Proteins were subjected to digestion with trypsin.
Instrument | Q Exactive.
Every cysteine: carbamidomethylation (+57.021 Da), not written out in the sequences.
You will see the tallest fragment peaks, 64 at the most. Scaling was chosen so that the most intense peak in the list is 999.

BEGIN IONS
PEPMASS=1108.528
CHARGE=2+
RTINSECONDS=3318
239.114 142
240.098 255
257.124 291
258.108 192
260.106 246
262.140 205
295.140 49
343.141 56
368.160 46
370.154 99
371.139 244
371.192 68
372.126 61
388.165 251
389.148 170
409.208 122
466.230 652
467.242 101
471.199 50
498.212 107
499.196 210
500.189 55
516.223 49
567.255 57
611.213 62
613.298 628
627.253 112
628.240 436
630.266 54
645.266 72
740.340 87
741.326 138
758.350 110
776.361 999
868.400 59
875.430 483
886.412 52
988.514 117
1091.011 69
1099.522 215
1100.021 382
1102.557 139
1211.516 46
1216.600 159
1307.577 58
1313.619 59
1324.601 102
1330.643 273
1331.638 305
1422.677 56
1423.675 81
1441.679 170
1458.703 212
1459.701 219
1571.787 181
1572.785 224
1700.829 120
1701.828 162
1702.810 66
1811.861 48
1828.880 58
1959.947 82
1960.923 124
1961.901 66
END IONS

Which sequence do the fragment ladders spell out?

Precursor m/z = 1108.528, charge = 2+, neutral mass = 2215.041 Da.

y series, C-terminal residue first, counted from water plus a proton (19.018):
y2 262.140: +243.122 = a mass that would fit D + K, or R + S
y3 409.208: +147.068 = F
y4 466.230: +57.022 = G
y5 613.298: +147.068 = F
y6 776.361: +163.063 = Y
y7 875.430: +99.069 = V
y8 988.514: +113.084 = L/I
y9 1102.557: +114.043 = N
y10 1216.600: +114.043 = N
y11 1330.643: +114.043 = N
y12 1458.703: +128.060 = Q
y13 1571.787: +113.084 = L/I
y14 1700.829: +129.042 = E
y15 1828.880: +128.051 = Q
From the final y ion to the whole peptide (MH+): 387.17 = a gap, not read here

b ladder as read from the N-terminus, with a proton (1.007) as the base:
b2 257.124: +256.117 = a mass that would fit Q + Q
b3 388.165: +131.041 = M
b4 516.223: +128.058 = Q
b5 645.266: +129.043 = E
b6 758.350: +113.084 = L/I
b7 886.412: +128.062 = Q

Sequence with mass gaps: [256.117]MQELQNNNLVYFGF[243.122]. Any L could be I.

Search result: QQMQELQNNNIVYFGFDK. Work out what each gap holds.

Gap 256.117 -> QQ (256.117)
Gap 243.122 -> DK (243.122)
The peptide's calculated mass is 2215.037 Da.

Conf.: 0.99
Fragment ions: 239.114 b2-H2O | 240.098 b2-NH3 | 257.124 b2 | 258.108 QE internal | 260.106 QM internal | 262.140 y2 | 343.141 NNN internal | 368.160 YFG internal | 370.154 b3-H2O | 371.139 b3-NH3 | 371.192 QEL internal | 388.165 b3 | 389.148 MQE internal | 409.208 y3 | 466.230 y4 | 471.199 QNNN internal | 498.212 b4-H2O | 499.196 b4-NH3 | 516.223 b4 | 613.298 y5 | 627.253 b5-H2O | 628.240 b5-NH3 | 645.266 b5 | 740.340 b6-H2O | 741.326 b6-NH3 | 758.350 b6 | 776.361 y6 | 868.400 b7-H2O | 875.430 y7 | 886.412 b7 | 988.514 y8 | 1099.522 parent-H2O 2+ | 1100.021 parent-NH3 2+ | 1102.557 y9 | 1211.516 b10-NH3 | 1216.600 y10 | 1313.619 y11-NH3 | 1324.601 b11-NH3 | 1330.643 y11 | 1331.638 y11 M+1 | 1422.677 b12-H2O | 1423.675 b12-NH3 | 1441.679 y12-NH3 | 1458.703 y12 | 1459.701 y12 M+1 | 1571.787 y13 | 1572.785 y13 M+1 | 1700.829 y14 | 1701.828 y14 M+1 | 1702.810 y14 M+2 | 1811.861 y15-NH3 | 1828.880 y15